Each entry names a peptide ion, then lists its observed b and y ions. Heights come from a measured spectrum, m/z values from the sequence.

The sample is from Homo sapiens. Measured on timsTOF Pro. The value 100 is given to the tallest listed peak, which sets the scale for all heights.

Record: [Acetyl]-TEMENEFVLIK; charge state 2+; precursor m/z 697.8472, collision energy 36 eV
260.197=55 <y2>;373.281=49 <y3>;472.349=76 <y4>;619.418=43 <y5>;748.460=100 <y6>
776.277=55 <b6>;862.503=47 <y7>;991.546=33 <y8>

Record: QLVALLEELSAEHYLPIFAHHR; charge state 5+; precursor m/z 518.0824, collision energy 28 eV
520.274=73 <y4>;525.340=43 <b5>;638.424=63 <b6>;667.342=87 <y5>;710.368=100 <y11++>
877.479=90 <y7>;990.563=77 <y8>

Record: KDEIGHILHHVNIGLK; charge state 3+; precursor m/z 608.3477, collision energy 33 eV
373.172=46 <b3>;430.302=46 <y4>;459.269=100 <y8++>;486.256=48 <b4>;544.345=31 <y5>
590.815=72 <b10++>;640.883=64 <y11++>;643.414=44 <y6>;669.394=51 <y12++>;680.336=66 <b6>
697.370=81 <b12++>;725.936=60 <y13++>;780.473=75 <y7>;782.423=66 <b14++>;790.457=30 <y14++>
793.420=45 <b7>;847.970=45 <y15++>;906.504=61 <b8>;917.532=54 <y8>;1030.616=88 <y9>
1043.563=39 <b9>;1143.700=17 <y10>

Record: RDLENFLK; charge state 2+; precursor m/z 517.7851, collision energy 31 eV
272.135=30 <b2>;385.219=16 <b3>;514.262=71 <b4>;521.308=69 <y4>;628.305=100 <b5>
763.435=28 <y6>;775.373=71 <b6>;878.462=34 <y7>;888.457=29 <b7>